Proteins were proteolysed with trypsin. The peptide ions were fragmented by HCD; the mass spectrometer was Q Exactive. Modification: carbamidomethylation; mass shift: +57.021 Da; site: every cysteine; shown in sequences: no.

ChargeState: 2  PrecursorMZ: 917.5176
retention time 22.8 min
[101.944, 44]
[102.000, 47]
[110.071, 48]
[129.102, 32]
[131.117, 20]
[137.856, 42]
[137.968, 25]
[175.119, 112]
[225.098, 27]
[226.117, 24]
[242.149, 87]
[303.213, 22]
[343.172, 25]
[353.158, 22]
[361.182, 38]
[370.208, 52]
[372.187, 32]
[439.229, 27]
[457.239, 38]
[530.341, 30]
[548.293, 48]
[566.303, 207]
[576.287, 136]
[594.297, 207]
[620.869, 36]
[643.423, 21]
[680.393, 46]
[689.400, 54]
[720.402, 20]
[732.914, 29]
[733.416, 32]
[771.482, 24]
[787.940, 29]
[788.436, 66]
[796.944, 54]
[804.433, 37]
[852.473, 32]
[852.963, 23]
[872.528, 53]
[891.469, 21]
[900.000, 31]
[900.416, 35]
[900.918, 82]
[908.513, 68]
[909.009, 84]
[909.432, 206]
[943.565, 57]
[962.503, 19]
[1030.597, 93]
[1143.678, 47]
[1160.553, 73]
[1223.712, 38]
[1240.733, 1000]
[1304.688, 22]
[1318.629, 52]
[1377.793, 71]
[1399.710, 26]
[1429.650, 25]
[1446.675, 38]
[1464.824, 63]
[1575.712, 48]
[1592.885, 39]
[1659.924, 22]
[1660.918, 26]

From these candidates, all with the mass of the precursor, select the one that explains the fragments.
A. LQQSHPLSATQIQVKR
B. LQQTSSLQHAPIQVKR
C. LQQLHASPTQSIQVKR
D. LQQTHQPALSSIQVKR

Selected: A, LQQSHPLSATQIQVKR.

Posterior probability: 0.99
Fragment annotation:
* 1240.733 = y11
* 566.303 = a5
* 594.297 = b5
* 576.287 = b5-H2O
* 175.119 = y1
* 1030.597 = y9
* 242.149 = b2
* 909.009 = p-NH3 2+
* 1377.793 = y12
* 908.513 = p-H2O 2+
* 788.436 = y14-NH3 2+
* 1464.824 = y13
* 943.565 = y8
* 689.400 = y12 2+
* 796.944 = y14 2+
* 872.528 = y7
* 370.208 = b3
* 110.071 = immonium H
* 1143.678 = y10
* 680.393 = y12-H2O 2+
* 1592.885 = y14
* 1223.712 = y11-NH3
* 457.239 = b4
* 804.433 = b7
* 620.869 = y11 2+
* 733.416 = y13 2+ 13C
* 530.341 = y4
* 787.940 = y14-H2O 2+
* 732.914 = y13 2+
* 439.229 = b4-H2O
* 225.098 = int SH
* 1660.918 = b15 13C
* 771.482 = y6
* 1659.924 = b15
* 353.158 = int QSH
* 303.213 = y2
* 1304.688 = b12
* 643.423 = y5
* 891.469 = b8
* 962.503 = b9